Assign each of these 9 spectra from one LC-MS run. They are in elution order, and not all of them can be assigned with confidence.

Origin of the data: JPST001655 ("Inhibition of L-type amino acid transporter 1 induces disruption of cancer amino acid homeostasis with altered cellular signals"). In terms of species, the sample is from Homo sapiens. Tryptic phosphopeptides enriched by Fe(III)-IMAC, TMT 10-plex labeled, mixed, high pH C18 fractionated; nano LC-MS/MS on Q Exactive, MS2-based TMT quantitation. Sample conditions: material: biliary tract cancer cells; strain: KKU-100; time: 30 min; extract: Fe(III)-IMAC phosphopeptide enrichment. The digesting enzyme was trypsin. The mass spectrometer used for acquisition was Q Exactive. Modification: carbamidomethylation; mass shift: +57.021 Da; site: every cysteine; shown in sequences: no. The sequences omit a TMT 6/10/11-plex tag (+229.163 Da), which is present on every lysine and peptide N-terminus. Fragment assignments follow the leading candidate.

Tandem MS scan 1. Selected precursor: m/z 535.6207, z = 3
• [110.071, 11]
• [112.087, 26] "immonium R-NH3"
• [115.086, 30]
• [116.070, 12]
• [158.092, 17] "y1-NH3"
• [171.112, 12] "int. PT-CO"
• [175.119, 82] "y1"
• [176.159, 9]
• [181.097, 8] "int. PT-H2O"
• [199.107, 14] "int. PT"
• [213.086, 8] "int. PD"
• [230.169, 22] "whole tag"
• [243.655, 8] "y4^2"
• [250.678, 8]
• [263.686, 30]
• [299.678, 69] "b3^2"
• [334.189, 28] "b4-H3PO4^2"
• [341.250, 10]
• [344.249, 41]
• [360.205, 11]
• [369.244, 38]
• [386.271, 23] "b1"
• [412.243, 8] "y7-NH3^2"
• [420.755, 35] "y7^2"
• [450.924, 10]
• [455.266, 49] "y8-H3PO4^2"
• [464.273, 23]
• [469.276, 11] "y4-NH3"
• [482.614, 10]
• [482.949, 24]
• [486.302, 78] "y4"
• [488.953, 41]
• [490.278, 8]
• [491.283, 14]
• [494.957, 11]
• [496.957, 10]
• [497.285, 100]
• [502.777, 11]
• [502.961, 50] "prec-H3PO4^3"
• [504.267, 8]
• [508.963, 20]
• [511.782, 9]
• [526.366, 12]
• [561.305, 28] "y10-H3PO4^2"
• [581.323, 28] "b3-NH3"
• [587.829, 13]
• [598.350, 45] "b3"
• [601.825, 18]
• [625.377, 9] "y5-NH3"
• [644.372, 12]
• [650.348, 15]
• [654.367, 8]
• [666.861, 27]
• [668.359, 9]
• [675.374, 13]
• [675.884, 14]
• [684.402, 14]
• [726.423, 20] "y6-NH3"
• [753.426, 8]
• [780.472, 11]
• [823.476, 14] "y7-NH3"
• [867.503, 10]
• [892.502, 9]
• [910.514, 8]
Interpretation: RPDS(ph)PTRPTLR [high, 99%]
Theoretical neutral mass: 1603.8398 Da; Intensity explained: 50%; Bond coverage: 5 of 10

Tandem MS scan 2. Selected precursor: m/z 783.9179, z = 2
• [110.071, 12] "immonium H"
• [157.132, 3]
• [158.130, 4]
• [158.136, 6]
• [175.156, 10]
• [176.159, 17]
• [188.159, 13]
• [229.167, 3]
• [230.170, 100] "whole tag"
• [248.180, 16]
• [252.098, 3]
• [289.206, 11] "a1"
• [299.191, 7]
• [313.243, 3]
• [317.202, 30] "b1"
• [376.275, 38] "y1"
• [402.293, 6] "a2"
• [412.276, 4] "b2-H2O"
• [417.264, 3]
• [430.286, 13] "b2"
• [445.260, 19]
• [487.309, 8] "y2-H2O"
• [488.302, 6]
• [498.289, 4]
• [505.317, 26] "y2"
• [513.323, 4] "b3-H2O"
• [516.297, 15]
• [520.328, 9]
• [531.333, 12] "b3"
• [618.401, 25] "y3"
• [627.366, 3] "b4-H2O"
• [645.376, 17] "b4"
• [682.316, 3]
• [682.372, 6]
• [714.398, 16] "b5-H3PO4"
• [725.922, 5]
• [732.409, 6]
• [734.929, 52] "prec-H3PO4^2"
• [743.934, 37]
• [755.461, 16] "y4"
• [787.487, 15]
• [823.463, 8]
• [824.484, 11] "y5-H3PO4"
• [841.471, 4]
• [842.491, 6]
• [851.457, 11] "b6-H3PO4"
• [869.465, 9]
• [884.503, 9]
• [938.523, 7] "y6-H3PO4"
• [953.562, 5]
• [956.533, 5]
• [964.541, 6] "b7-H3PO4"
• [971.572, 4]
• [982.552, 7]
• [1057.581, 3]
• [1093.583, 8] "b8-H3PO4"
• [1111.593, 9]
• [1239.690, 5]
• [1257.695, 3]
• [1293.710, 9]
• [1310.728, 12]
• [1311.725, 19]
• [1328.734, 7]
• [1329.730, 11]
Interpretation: SLTNS(ph)HLEK [high, 98%]
Theoretical neutral mass: 1565.8220 Da; Intensity explained: 56%; Bond coverage: 8 of 8

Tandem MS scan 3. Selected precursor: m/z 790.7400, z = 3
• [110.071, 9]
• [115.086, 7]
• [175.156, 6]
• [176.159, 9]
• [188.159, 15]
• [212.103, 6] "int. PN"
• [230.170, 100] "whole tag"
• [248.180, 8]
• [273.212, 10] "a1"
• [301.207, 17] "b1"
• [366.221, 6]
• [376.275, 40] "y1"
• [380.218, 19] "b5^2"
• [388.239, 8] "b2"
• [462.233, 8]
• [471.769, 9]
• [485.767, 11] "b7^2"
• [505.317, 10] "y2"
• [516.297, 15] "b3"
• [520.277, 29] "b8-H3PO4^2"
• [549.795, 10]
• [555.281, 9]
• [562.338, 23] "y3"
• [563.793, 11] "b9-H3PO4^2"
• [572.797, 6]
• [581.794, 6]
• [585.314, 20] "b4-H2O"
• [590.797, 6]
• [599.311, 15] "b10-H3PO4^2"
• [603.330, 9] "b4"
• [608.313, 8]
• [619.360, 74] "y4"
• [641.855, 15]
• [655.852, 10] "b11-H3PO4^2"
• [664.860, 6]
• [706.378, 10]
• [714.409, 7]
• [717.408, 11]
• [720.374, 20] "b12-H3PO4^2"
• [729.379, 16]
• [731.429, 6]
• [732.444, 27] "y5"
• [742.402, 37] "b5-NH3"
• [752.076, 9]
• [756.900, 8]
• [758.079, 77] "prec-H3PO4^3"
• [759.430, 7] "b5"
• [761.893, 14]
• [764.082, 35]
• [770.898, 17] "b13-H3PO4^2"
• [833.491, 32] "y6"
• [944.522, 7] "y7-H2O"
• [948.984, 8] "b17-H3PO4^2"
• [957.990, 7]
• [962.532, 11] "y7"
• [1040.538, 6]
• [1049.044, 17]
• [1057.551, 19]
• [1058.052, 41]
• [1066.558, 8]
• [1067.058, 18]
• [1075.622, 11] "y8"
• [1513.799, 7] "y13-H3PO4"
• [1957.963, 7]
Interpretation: ASQSRPNS(ph)SALETLGGEK [low, 55%] or ASQSRPNSS(ph)ALETLGGEK [low, 40%]
The doubt is over which residue is modified.

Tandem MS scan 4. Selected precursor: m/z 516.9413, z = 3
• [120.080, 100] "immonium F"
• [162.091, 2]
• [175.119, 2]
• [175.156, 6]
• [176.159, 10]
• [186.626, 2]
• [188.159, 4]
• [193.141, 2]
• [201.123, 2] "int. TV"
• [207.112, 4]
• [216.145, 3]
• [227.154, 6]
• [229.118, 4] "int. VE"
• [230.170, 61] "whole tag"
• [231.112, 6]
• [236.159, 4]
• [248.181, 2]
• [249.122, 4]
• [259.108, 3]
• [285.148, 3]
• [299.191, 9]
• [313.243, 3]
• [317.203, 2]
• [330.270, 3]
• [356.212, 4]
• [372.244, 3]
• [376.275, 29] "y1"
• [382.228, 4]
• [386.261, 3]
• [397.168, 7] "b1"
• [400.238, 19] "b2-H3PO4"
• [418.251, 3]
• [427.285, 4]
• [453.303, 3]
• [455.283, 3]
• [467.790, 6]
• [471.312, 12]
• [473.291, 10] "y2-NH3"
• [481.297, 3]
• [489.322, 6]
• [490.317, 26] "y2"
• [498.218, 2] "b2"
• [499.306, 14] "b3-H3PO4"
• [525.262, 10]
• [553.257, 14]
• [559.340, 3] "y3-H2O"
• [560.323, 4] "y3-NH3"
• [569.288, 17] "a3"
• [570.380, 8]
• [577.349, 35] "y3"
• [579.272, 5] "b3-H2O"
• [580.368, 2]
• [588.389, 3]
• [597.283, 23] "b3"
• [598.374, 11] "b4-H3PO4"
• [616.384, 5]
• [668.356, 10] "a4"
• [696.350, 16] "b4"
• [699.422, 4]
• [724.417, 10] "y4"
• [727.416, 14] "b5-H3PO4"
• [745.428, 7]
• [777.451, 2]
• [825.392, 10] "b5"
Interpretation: S(ph)TVVEFSNK [fairly high, 90%] or ST(ph)VVEFSNK [very low, 10%]
The doubt is over which residue is modified.
Theoretical neutral mass: 1547.8002 Da; Intensity explained: 70%; Bond coverage: 8 of 8

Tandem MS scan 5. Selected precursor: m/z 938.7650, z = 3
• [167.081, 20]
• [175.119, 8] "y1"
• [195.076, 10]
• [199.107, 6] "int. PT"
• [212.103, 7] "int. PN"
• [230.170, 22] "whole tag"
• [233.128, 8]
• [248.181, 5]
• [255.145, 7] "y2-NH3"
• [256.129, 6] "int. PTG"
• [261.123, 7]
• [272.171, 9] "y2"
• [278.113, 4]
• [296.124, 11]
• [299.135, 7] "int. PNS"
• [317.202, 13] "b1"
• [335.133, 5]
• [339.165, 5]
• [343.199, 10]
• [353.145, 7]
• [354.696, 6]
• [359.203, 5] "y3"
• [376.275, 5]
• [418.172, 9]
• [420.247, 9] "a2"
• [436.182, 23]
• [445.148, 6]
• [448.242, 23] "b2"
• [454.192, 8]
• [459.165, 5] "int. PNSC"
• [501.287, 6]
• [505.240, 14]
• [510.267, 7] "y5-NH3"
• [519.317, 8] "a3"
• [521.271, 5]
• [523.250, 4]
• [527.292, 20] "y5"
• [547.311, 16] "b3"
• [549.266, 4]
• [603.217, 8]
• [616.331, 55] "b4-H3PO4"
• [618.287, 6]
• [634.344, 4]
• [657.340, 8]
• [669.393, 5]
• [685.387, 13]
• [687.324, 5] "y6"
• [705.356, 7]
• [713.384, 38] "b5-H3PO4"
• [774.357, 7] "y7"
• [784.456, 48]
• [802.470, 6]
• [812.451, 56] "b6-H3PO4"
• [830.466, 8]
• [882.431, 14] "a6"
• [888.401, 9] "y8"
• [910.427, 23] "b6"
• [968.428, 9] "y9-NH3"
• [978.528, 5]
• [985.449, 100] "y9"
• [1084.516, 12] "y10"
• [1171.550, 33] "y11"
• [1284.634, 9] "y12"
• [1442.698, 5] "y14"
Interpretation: SMVS(ph)PVPS(ph)PTGTISVPNSCPASPR [medium, 80%] or SMVS(ph)PVPSPT(ph)GTISVPNSCPASPR [very low, 10%]
The doubt is over which residue is modified.

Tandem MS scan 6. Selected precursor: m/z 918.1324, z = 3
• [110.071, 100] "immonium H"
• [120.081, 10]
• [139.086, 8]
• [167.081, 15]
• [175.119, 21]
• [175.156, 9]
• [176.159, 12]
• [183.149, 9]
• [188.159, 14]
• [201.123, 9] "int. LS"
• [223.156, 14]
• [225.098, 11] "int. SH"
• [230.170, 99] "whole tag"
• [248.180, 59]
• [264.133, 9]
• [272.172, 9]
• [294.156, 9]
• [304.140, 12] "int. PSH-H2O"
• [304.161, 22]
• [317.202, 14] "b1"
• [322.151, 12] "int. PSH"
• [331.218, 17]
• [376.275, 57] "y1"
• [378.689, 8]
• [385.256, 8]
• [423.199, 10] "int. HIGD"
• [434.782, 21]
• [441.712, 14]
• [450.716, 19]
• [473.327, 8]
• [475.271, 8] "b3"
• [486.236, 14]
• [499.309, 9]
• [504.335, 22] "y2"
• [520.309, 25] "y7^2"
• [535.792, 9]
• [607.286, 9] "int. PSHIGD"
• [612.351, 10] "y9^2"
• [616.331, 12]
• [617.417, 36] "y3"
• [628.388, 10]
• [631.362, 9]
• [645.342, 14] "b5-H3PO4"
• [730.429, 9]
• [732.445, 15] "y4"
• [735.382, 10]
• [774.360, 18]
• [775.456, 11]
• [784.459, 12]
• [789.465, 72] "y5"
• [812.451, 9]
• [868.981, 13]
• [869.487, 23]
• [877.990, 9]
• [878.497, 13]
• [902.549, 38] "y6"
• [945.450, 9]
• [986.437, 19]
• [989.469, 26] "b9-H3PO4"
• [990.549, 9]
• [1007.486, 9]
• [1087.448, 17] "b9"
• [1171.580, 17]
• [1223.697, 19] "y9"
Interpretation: SGTTS(ph)ESGALSLEPSHIGDLQK [low, 45%] or SGTT(ph)SESGALSLEPSHIGDLQK [low, 40%] or SGTTSES(ph)GALSLEPSHIGDLQK [very low, 15%]
The doubt is over which residue is modified.

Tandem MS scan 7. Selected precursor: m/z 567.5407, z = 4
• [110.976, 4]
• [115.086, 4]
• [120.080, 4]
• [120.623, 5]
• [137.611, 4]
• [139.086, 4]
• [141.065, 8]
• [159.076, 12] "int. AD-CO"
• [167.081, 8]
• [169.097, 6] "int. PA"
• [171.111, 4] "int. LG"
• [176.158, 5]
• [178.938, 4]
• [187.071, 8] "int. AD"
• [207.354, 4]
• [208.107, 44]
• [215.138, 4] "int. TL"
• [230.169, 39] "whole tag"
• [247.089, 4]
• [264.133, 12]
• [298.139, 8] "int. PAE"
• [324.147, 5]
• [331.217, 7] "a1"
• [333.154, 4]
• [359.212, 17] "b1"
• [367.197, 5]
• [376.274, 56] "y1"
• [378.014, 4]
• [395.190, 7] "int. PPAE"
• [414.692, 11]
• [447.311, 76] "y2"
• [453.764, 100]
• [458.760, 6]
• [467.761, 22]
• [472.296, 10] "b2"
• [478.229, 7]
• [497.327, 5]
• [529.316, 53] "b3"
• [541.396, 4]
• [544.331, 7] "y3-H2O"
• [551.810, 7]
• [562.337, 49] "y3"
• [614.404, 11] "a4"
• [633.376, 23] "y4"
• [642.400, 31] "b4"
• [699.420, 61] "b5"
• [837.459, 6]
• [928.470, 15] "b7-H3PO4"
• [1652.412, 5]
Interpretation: ELGLGCS(ph)PPAETLADAK [fairly high, 90%] or ELGLGCSPPAET(ph)LADAK [very low, 10%]
The doubt is over which residue is modified.
Theoretical neutral mass: 2266.1322 Da; Intensity explained: 62%; Bond coverage: 9 of 16

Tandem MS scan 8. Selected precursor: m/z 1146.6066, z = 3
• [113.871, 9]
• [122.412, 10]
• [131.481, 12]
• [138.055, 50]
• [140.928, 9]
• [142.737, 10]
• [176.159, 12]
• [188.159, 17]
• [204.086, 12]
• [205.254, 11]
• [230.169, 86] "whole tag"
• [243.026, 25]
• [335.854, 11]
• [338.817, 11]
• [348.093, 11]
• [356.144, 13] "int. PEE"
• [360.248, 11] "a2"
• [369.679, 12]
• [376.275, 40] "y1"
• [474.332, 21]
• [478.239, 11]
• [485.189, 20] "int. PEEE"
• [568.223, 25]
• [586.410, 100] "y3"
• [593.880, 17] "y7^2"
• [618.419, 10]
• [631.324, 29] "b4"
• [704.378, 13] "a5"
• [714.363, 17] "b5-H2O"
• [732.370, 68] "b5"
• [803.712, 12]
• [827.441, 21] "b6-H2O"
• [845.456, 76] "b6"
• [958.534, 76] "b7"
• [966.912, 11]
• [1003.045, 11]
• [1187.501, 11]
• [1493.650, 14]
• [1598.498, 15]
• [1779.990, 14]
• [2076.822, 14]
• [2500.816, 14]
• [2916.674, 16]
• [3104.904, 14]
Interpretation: SAENTILPEEETVVQNTS(ph)AGKDPLK [low, 40%] or SAENTILPEEETVVQNT(ph)SAGKDPLK [very low, 25%] or SAENTILPEEET(ph)VVQNTSAGKDPLK [very low, 25%]
The doubt is over which residue is modified.

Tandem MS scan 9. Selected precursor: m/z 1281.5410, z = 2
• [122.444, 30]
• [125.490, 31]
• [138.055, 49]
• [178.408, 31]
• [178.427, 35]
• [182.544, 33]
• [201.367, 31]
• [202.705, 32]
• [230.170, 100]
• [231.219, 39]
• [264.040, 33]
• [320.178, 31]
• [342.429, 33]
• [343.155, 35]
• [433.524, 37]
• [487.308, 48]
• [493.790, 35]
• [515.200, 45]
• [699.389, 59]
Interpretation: no reliable match